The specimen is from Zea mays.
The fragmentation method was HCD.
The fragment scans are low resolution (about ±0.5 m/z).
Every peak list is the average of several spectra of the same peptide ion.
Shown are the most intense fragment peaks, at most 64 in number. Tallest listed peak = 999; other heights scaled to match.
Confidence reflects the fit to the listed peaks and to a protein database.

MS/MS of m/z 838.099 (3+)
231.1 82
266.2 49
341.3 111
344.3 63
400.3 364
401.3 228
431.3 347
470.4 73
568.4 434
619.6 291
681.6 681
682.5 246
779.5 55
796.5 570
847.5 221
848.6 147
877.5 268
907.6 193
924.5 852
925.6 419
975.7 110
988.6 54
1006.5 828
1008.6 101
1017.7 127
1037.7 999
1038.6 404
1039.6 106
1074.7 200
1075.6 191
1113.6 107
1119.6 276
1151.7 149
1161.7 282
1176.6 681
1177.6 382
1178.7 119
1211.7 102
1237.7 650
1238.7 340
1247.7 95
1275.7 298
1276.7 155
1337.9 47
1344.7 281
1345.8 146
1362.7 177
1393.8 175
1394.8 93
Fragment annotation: 431.3 y3 +QQR | 568.4 y4 +H | 681.6 y5 +L | 341.3 y5^2 | 796.5 y6 +D | 924.5 y7 +Q | 1037.7 y8 +L | 1237.7 y10 +SI | 619.6 y10^2 | 1393.8 y12 +GV | 877.5 b7 | 1006.5 b8 +E | 1119.6 b9 +L | 1176.6 b10 +G | 1275.7 b11 +V | 1362.7 b12 +S | 779.5 y6-NH3 | 988.6 b8-H2O | 1344.7 b12-H2O | 907.6 y7-NH3 or b16-H2O^2 | 682.5 y5 iso1 | 925.6 y7 iso1 | 1038.6 y8 iso1 | 1177.6 b10 iso1 | 1238.7 y10 iso1 | 1276.7 b11 iso1 | 1345.8 b12-H2O iso1 | 1394.8 y12 iso1
Rank 1: RTM[+15.9949]LETEELGVSILQDLHQQR - near certain
Formula: C105H178N32O37S
Intensity explained: 78%